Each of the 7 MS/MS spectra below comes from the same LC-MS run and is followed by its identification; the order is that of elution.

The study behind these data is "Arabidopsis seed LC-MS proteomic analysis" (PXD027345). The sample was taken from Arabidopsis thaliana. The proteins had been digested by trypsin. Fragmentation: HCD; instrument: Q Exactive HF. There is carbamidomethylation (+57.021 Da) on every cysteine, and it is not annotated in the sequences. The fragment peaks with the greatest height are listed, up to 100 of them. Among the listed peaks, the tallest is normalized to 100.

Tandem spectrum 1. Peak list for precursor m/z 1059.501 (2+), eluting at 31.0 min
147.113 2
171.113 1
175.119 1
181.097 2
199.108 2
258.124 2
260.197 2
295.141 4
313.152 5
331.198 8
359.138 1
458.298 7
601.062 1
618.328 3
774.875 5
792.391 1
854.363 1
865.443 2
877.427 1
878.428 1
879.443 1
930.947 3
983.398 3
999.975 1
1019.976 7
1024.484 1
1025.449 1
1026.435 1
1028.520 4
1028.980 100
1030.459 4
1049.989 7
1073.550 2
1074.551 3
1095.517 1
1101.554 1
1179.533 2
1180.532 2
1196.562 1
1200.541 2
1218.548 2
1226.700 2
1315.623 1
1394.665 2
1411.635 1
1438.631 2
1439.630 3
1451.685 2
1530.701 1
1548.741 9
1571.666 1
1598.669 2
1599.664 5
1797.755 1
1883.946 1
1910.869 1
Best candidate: AWPTNPGPTTATMTCTVPSK 99%
Calculated monoisotopic mass: 2116.9922 Da | Matched intensity: 18% | Neutral mass: 2116.987 Da
What each peak is:
- 1548.74: y15
- 331.20: y3
- 774.88: y15²⁺
- 930.95: y18²⁺
- 1394.67: y13
- 147.11: y1
- 1180.53: y11-NH3 isotope
- 1179.53: y11-NH3
- 258.12: b2
- 1451.69: y14
- 1024.48: y9
- 1095.52: y10
- 792.39: y7
- 1196.56: y11

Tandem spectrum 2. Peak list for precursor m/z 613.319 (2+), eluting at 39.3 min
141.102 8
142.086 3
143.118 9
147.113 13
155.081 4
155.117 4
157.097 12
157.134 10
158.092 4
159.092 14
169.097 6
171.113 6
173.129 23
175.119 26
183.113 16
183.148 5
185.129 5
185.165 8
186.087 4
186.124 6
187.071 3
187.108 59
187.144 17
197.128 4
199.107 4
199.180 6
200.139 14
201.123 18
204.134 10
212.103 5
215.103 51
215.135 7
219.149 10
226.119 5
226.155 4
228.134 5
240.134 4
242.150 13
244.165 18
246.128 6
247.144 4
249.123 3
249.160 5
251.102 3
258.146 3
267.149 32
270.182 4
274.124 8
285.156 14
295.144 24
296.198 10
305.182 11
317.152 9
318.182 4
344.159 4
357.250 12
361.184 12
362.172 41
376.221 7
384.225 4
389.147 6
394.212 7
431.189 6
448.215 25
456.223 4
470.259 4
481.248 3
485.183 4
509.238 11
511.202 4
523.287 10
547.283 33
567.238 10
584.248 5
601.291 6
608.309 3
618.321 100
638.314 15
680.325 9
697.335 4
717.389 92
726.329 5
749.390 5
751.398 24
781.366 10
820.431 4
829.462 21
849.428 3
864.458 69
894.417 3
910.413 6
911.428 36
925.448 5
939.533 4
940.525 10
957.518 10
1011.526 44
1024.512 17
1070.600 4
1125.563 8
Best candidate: DVFFVAVSGER 99%
Calculated monoisotopic mass: 1224.6139 Da | Matched intensity: 53% | Neutral mass: 1224.623 Da
What each peak is:
- 618.32: y6
- 717.39: y7
- 864.46: y8
- 187.11: a2
- 215.10: b2
- 1011.53: y9
- 362.17: b3
- 547.28: y5
- 267.15: int. FF-CO
- 175.12: y1
- 448.22: y4
- 295.14: int. FF
- 361.18: y3
- 509.24: b4
- 219.15: int. VF-CO
- 143.12: int. VA-CO
- 394.21: int. VFF
- 171.11: int. VA
- 431.19: y4-NH3
- 601.29: y6-NH3
- 270.18: int. VAV
- 247.14: int. VF
- 158.09: y1-NH3
- 318.18: int. FVA
- 240.13: int. AVS-H2O
- 344.16: b3-H2O
- 608.31: b5
- 481.25: a4
- 187.07: int. GE
- 258.15: int. AVS
Probably co-isolated: VTLCLDFATGK, 2+, precursor 612.82. Ions: y1 147.11, b2 201.12, y2 204.13, y3 305.18, y4 376.22, y5 523.29, y6 638.31, y7 751.40, y8 911.43, y9 1024.51, y10 1125.56

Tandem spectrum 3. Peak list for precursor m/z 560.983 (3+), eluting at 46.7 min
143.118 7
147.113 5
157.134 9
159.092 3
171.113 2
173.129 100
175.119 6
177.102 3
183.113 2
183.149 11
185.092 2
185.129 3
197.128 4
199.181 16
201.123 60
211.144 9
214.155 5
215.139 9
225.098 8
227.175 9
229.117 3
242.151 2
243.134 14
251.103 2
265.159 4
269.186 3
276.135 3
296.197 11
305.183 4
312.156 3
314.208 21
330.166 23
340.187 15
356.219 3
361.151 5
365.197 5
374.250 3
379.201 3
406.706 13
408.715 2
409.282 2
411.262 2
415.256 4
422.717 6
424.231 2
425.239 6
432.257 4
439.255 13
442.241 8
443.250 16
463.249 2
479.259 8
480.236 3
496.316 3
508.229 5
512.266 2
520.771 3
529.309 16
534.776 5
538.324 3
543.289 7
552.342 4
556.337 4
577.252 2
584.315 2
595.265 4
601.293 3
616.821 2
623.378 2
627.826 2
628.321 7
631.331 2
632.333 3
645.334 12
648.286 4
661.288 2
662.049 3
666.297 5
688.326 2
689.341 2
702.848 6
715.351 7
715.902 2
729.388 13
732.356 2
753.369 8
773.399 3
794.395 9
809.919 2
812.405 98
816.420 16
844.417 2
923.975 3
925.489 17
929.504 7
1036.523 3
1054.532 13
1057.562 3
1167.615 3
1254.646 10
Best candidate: SLLLSLEIPSWHSAK 99%
Calculated monoisotopic mass: 1679.9247 Da | Matched intensity: 68% | Neutral mass: 1679.927 Da
What each peak is:
- 173.13: a2
- 812.41: y7
- 201.12: b2
- 330.17: int. SLE
- 314.21: b3
- 925.49: y8
- 199.18: int. LL-CO
- 443.25: int. LSLE
- 340.19: int. EIP
- 243.13: int. LE
- 406.71: y7²⁺
- 1054.53: y9
- 296.20: b3-H2O
- 183.15: int. IP-CO
- 1254.65: y11
- 227.18: int. LL
- 794.40: y7-H2O
- 211.14: int. IP
- 215.14: int. LE-CO
- 442.24: y4
- 225.10: int. HS
- 715.35: y6
- 628.32: y5
- 666.30: int. PSWHSA
- 508.23: int. PSWH
- 147.11: y1
- 595.27: int. PSWHS
- 305.18: y3
- 1167.62: y10
- 312.16: int. SLE-H2O
- 1036.52: y9-H2O
- 496.32: b5-H2O
- 356.22: int. LEI
- 159.09: imm. W
- 627.83: y11²⁺
- 424.23: y4-H2O
- 409.28: b4-H2O
- 183.11: b2-H2O
- 185.09: int. PS
- 584.32: y10²⁺
- 463.25: y8²⁺

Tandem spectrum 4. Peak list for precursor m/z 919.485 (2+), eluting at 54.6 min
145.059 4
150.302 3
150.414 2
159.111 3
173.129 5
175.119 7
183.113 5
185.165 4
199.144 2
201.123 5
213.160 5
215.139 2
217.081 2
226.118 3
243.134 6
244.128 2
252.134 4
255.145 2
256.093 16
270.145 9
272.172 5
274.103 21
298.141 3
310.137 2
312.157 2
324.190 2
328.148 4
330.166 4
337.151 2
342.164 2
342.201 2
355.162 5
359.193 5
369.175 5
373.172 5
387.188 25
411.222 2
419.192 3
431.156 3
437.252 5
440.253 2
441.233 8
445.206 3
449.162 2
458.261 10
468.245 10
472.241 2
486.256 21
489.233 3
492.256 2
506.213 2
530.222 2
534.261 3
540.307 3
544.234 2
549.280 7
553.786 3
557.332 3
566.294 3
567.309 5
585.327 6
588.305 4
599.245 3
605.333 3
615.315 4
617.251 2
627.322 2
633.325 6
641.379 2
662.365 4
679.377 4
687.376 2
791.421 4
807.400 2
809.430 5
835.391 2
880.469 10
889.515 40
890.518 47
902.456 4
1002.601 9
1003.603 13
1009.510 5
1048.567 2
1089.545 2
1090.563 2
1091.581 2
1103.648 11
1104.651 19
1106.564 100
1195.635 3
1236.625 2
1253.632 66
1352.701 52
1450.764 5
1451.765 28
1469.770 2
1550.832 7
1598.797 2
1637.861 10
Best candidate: GSELVVFPEAFIGGYPR 99%
Calculated monoisotopic mass: 1836.9410 Da | Matched intensity: 60% | Neutral mass: 1836.955 Da
What each peak is:
- 1106.56: y10
- 1253.63: y11
- 1352.70: y12
- 1451.77: y13
- 387.19: b4
- 274.10: b3
- 486.26: b5
- 256.09: b3-H2O
- 468.25: b5-H2O
- 458.26: a5
- 880.47: y8
- 175.12: y1
- 549.28: y5
- 243.13: int. EL
- 585.33: b6
- 567.31: b6-H2O
- 359.19: a4
- 369.18: b4-H2O
- 213.16: int. LV
- 272.17: y2
- 809.43: y7
- 1009.51: y9
- 615.32: int. PEAFIG
- 145.06: b2
- 330.17: int. SEL
- 185.17: int. LV-CO
- 662.37: y6
- 557.33: a6
- 553.79: y10²⁺
- 298.14: int. PEA
- 445.21: int. FPEA
- 1089.55: y10-NH3
- 215.14: int. EL-CO
- 312.16: int. SEL-H2O
- 627.32: y11²⁺
- 492.26: y4
- 199.14: int. VV
- 342.20: int. ELV
- 255.15: y2-NH3
- 217.08: int. SE
- 324.19: int. ELV-H2O

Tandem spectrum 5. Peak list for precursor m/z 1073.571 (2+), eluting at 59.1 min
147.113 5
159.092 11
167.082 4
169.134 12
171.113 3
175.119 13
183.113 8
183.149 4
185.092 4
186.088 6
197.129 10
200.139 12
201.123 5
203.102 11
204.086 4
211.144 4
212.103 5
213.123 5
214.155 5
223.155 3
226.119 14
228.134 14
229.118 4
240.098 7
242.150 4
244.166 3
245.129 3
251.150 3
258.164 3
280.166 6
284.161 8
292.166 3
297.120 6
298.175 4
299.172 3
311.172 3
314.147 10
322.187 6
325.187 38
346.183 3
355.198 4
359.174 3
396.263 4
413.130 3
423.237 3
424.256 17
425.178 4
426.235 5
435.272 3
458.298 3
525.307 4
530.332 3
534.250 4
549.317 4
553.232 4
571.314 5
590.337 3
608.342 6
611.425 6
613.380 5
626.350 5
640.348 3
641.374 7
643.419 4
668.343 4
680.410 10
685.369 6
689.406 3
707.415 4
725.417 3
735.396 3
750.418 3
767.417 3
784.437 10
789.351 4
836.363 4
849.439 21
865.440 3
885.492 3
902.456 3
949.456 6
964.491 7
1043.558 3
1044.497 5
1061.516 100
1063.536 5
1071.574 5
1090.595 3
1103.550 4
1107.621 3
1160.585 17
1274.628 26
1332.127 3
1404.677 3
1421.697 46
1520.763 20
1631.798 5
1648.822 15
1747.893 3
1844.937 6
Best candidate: VTTPVQVFNVPDNWNLFR 90%
Calculated monoisotopic mass: 2145.1007 Da | Matched intensity: 65% | Neutral mass: 2145.127 Da
What each peak is:
- 1061.52: y8
- 1421.70: y11
- 325.19: int. PVQ
- 1274.63: y10
- 849.44: y6
- 1520.76: y12
- 424.26: int. PVQV
- 1160.59: y9
- 1648.82: y13
- 228.13: int. VQ
- 175.12: y1
- 169.13: int. PV-CO
- 200.14: int. VQ-CO
- 203.10: int. TT
- 159.09: imm. W
- 197.13: int. PV
- 183.11: b2-H2O
- 284.16: b3-H2O
- 964.49: y16-H2O²⁺
- 1844.94: y15
- 280.17: int. TPV-H2O
- 322.19: y2
- 685.37: int. PVQVFN
- 608.34: b6-H2O
- 426.24: int. TPVQ
- 626.35: b6
- 201.12: b2
- 1044.50: y8-NH3
- 1631.80: y13-NH3
- 707.42: b7-H2O
- 549.32: y4
- 185.09: int. TT-H2O
- 298.18: int. TPV
- 865.44: y14-H2O²⁺
- 725.42: b7
- 1747.89: y14
- 435.27: y3
- 1404.68: y11-NH3
- 735.40: y5
- 311.17: int. NVP

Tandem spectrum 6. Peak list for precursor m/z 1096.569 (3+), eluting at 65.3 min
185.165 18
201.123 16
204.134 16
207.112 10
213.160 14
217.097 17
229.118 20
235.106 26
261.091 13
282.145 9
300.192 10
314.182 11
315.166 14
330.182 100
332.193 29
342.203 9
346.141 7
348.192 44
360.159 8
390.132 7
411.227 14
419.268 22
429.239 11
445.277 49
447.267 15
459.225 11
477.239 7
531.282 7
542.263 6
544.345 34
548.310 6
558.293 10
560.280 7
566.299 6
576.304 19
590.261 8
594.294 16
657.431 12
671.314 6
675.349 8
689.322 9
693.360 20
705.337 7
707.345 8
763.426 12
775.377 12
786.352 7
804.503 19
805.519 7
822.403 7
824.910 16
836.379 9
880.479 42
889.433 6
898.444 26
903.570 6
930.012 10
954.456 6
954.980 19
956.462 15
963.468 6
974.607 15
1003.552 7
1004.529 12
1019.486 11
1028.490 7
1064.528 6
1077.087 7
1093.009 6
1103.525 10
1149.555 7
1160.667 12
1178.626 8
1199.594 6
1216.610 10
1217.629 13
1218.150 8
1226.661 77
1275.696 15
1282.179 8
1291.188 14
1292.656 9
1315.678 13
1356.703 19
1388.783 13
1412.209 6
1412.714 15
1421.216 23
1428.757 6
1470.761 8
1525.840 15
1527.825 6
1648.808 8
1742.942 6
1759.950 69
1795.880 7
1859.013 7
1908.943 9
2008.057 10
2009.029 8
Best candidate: FSLVEMEPTTFFVPHHLDADAVFIVLQGK 99%
Calculated monoisotopic mass: 3286.6737 Da | Matched intensity: 73% | Neutral mass: 3286.685 Da
What each peak is:
- 330.18: b3-H2O
- 1226.66: y22²⁺
- 1759.95: y16
- 445.28: y4
- 348.19: b3
- 880.48: y16²⁺
- 544.35: y5
- 332.19: y3
- 235.11: b2
- 1421.22: y25²⁺
- 419.27: a4
- 693.36: int. PTTFFV
- 229.12: int. VE
- 804.50: y7
- 1356.70: y24²⁺
- 576.30: b5
- 185.17: int. LV-CO
- 217.10: b2-H2O
- 594.29: int. PTTFF
- 204.13: y2
- 201.12: int. SL
- 1275.70: y12
- 974.61: y9
- 447.27: b4
- 1525.84: y14
- 1412.71: y25-NH3²⁺
- 213.16: int. LV
- 315.17: y3-NH3
- 1291.19: y23²⁺
- 261.09: int. EM
- 1388.78: y13
- 1160.67: y11
- 657.43: y6
- 763.43: y14²⁺
- 314.18: y3-H2O
- 429.24: int. SLVE
- 207.11: a2
- 300.19: int. SLV
- 558.29: b5-H2O
- 930.01: y17²⁺
- 836.38: b7
- 689.32: b6-H2O
- 342.20: int. LVE
- 707.35: b6
- 1282.18: y23-H2O²⁺
- 360.16: int. VEM
- 1218.15: y22-NH3²⁺
- 1470.76: y26²⁺
- 390.13: int. EME
- 1859.01: y17
- 1077.09: y19²⁺
- 1003.55: y18²⁺
- 548.31: a5
- 1412.21: y25-H2O²⁺
- 1742.94: y16-NH3
- 1064.53: b18²⁺
- 903.57: y8

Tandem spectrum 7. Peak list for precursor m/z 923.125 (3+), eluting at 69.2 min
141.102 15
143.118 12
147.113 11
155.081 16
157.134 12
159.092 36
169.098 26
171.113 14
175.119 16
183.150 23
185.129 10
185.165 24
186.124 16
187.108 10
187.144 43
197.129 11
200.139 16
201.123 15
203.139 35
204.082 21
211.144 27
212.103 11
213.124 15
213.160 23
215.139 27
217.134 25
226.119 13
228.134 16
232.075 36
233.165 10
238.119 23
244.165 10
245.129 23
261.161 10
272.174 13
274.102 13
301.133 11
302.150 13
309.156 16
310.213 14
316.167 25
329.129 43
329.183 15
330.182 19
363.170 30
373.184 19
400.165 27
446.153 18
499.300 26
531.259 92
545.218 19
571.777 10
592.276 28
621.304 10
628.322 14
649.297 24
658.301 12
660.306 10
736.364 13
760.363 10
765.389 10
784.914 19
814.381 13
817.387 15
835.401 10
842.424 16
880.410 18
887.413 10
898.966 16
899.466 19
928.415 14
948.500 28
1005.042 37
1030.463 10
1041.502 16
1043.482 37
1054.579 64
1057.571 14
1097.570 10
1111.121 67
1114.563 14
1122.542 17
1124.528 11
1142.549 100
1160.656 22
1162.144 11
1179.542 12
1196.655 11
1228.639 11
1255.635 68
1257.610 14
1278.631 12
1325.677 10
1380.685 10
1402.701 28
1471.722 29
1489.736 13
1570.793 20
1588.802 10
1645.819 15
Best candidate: TINIGEHDYVLFSVGPFAFEPACAL 99%
Calculated monoisotopic mass: 2766.3363 Da | Matched intensity: 39% | Species: Arabidopsis thaliana | Neutral mass: 2766.353 Da
What each peak is:
- 1142.55: b10
- 531.26: y5
- 1255.64: b11
- 187.14: a2
- 329.13: int. PAC
- 1043.48: b9
- 203.14: y2
- 363.17: y3
- 1471.72: b13-H2O
- 1402.70: b12
- 592.28: int. PFAFE
- 400.17: int. PACA
- 215.14: b2
- 316.17: int. PFA
- 1570.79: b14-H2O
- 880.41: b8
- 1645.82: b15
- 329.18: b3
- 1489.74: b13
- 736.36: b13-H2O²⁺
- 302.15: int. GPF
- 1179.54: y11
- 1278.63: y12
- 1124.53: b10-H2O
- 197.13: b2-H2O
- 571.78: b10²⁺
- 660.31: y6
- 185.13: y2-H2O
- 765.39: b7
- 1588.80: b14
Probably co-isolated: GDSDAVIVIVLDVTNRENQLDQVPR, 3+, precursor 922.49. Ions: y1 175.12, y2 272.17, b5 446.15, y4 499.30, b6 545.22, b7 658.30